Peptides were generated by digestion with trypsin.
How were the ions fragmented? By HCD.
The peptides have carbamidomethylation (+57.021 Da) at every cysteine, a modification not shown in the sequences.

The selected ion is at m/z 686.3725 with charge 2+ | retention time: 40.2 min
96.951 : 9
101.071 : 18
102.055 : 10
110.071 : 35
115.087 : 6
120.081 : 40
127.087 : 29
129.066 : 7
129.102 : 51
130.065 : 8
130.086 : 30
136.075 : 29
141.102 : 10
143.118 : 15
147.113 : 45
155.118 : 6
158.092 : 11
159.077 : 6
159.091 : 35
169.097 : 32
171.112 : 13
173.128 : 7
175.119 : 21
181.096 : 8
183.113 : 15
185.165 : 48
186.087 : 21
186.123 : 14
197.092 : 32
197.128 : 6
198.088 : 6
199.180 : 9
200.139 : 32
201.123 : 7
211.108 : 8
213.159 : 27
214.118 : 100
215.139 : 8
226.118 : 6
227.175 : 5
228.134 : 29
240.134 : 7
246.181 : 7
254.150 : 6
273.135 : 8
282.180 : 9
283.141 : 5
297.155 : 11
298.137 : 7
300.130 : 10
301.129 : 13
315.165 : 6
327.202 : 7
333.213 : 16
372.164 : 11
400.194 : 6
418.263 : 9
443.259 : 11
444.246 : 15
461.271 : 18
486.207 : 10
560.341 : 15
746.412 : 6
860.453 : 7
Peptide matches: {"VNINANWVQSVK": "99%"}
Calculated mass: 1370.7306 Da
Intensity explained: 45%
Bond coverage: 9 of 11
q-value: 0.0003
Neutral mass: 1370.730 Da
Order not shown by the fragments: V1-N2, N4-A5
Explained peaks:
96.951 : 9 n/a
101.071 : 18 imm Q
102.055 : 10 n/a
110.071 : 35 n/a
115.087 : 6 n/a
120.081 : 40 n/a
127.087 : 29 n/a
129.066 : 7 n/a
129.102 : 51 y1-18
130.065 : 8 n/a
130.086 : 30 y1-17
136.075 : 29 n/a
141.102 : 10 n/a
143.118 : 15 n/a
147.113 : 45 y1
155.118 : 6 n/a
158.092 : 11 n/a
159.077 : 6 n/a
159.091 : 35 imm W
169.097 : 32 n/a
171.112 : 13 n/a
173.128 : 7 n/a
175.119 : 21 n/a
181.096 : 8 n/a
183.113 : 15 n/a
185.165 : 48 n/a
186.087 : 21 n/a
186.123 : 14 a2
197.092 : 32 b2-17
197.128 : 6 n/a
198.088 : 6 n/a
199.180 : 9 n/a
200.139 : 32 n/a
201.123 : 7 n/a
211.108 : 8 n/a
213.159 : 27 n/a
214.118 : 100 b2
215.139 : 8 n/a
226.118 : 6 n/a
227.175 : 5 n/a
228.134 : 29 n/a
240.134 : 7 n/a
246.181 : 7 y2
254.150 : 6 n/a
273.135 : 8 n/a
282.180 : 9 n/a
283.141 : 5 n/a
297.155 : 11 int(VQS-18)
298.137 : 7 n/a
300.130 : 10 int(NAN)
301.129 : 13 n/a
315.165 : 6 int(VQS)
327.202 : 7 b3
333.213 : 16 y3
372.164 : 11 int(ANW)
400.194 : 6 int(NWV)
418.263 : 9 n/a
443.259 : 11 y4-18
444.246 : 15 y4-17
461.271 : 18 y4
486.207 : 10 int(NANW)
560.341 : 15 y5
746.412 : 6 y6
860.453 : 7 y7